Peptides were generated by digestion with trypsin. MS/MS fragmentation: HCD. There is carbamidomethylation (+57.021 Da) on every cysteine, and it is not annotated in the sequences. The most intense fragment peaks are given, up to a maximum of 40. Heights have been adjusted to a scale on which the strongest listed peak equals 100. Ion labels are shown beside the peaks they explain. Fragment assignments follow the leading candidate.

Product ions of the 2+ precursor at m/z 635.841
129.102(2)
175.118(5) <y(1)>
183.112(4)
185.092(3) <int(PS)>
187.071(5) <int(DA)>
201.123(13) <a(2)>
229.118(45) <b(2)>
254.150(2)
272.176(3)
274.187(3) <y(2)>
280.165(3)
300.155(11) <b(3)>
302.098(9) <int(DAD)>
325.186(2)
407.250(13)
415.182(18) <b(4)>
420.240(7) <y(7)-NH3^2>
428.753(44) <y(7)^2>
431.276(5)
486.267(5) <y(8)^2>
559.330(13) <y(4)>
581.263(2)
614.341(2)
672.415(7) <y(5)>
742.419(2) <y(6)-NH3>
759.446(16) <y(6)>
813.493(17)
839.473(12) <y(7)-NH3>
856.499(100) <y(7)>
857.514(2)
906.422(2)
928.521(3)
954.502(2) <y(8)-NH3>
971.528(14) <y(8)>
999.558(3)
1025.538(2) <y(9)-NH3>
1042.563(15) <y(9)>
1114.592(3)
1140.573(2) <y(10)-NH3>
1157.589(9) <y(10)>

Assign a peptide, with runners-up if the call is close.
LDADPSLQ(deam)RVR (90%) / LDADPSLQR(cit)VR (10%)
Localization is not certain.

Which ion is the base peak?
That peak, m/z 856.499, is y(7): the last 7 residues (PSLQRVR), charge 1+.